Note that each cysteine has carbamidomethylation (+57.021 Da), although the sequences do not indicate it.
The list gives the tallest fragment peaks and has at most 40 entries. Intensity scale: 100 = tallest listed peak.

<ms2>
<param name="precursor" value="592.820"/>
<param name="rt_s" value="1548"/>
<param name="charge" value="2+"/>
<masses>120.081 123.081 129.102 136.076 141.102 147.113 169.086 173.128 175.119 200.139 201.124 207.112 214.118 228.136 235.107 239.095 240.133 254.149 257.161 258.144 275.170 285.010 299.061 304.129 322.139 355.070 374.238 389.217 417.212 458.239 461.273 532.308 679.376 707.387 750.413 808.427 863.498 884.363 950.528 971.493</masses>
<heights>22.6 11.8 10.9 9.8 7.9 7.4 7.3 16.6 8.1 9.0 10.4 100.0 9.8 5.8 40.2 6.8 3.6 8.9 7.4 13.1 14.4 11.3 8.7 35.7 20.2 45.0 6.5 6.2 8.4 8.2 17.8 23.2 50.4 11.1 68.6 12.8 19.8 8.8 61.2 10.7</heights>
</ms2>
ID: SFSLAFASVQK
Match probability: 0.99
Other contenders: none in contention
Modifications: none; Molecular formula: C55H85N13O16; From protein: Small subunit processome component 20 homolog (UTP20, O75691); Residues whose order the peaks leave open: S1-F2
Fragment ions: y1 (147.113), y2 (275.170), y3 (374.238), y4 (461.273), y5 (532.308), y6 (679.376), y7 (750.413), y8 (863.498), y9 (950.528), b2 (235.107), b3 (322.139), y1-H2O (129.102), y2-H2O (257.161), y2-NH3 (258.144), b3-H2O (304.129), b4-H2O (417.212), a2 (207.112), internal-SL-CO (173.128), internal-VQ-CO (200.139), internal-SL (201.124), internal-VQ (228.136), Imm-F (120.081)

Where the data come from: Sample origin: Homo sapiens. Sample conditions: run type: fraction series; strain: HEK293; material: cells; fraction: 18. Dissociation method: HCD.